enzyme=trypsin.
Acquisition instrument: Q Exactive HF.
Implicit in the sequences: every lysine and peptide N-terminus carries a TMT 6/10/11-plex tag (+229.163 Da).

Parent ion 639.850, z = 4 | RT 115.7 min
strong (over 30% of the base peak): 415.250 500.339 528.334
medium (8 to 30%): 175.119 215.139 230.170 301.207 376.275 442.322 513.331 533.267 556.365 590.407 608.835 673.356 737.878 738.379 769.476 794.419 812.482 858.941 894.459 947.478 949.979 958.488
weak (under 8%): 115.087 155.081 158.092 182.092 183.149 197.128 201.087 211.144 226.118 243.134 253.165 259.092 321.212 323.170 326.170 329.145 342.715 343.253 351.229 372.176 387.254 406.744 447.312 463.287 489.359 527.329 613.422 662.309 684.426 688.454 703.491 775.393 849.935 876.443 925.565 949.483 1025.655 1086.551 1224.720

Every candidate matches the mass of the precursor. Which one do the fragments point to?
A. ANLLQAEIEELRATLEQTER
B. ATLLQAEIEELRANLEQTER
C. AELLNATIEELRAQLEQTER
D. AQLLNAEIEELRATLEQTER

A (ANLLQAEIEELRATLEQTER). Matched b and y fragment ions: 17 for A, 5 for B, 5 for C and 14 for D.

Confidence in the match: 99%
Ions assigned:
y1 175.119
y4 533.267
y5 662.309
y6 775.393
y7 876.443
y8 947.478
y10^2+ 608.835
y11^2+ 673.356
y12^2+ 737.878
y13^2+ 794.419
y14^2+ 858.941
y15^2+ 894.459
y16^2+ 958.488
b1 301.207
b2 415.250
b3 528.334
b5 769.476
y1-NH3 158.092
y9-NH3 1086.551
y14-H2O^2+ 849.935
y16-H2O^2+ 949.483
y16-NH3^2+ 949.979
a2 387.254
a3 500.339
int(TL-H2O) 197.128
int(AE) 201.087
int(TL) 215.139
int(EI) 243.134
int(EE) 259.092
int(QAE) 329.145
int(EIE) 372.176
intact tag 230.170
y12^2+ isotope 738.379
Likely interfering peptide: LVNQQLLADPLVPPQLTIK (4+), giving y1 376.275, b2 442.322, y2 489.359, b3 556.365, y3 590.407, b4 684.426, y4 703.491, b5 812.482, b6 925.565, y7 1025.655, b9 1224.720